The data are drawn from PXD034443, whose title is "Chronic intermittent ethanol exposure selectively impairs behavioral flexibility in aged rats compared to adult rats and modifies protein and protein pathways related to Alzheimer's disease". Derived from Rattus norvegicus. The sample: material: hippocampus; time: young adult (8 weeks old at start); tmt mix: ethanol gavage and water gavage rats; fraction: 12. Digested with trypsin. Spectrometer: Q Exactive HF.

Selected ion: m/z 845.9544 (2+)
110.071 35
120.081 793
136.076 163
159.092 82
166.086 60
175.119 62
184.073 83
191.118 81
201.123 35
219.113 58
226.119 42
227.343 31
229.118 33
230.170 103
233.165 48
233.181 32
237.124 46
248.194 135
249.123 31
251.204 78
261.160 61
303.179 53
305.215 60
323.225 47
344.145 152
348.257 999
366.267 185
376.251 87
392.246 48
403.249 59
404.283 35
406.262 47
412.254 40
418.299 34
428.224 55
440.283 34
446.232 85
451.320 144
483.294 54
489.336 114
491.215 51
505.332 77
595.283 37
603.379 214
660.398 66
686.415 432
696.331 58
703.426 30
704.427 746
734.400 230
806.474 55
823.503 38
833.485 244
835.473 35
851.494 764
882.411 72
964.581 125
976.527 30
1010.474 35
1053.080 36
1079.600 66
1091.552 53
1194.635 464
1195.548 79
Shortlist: {"[TMTpro]-ALNTFIDDLFAF": 0.99}
Modified residues: a TMTpro tag on the N-terminus
Mass error: +0.2 ppm
Matched intensity: 68%
Protein match: CLPTM1 regulator of GABA type A receptor forward trafficking (Clptm1, A0ABK0M049)
Protein positions: 568-579
Peptide ends: one end was not made by the enzyme
Fragment annotation: y1 166.086, y2 237.124, b1 376.251, b2 489.336, b3 603.379, b4 704.427, b5 851.494, b6 964.581, b7 1079.600, b8 1194.635, y2-H2O 219.113, b4-H2O 686.415, b5-H2O 833.485, a1 348.257, a5 823.503, int. ID-CO 201.123, int. ID 229.118, int. FI-CO 233.165, int. TF 249.123, int. FI 261.160, int. IDD 344.145, int. FIDD 491.215, imm. F 120.081, whole tag 305.215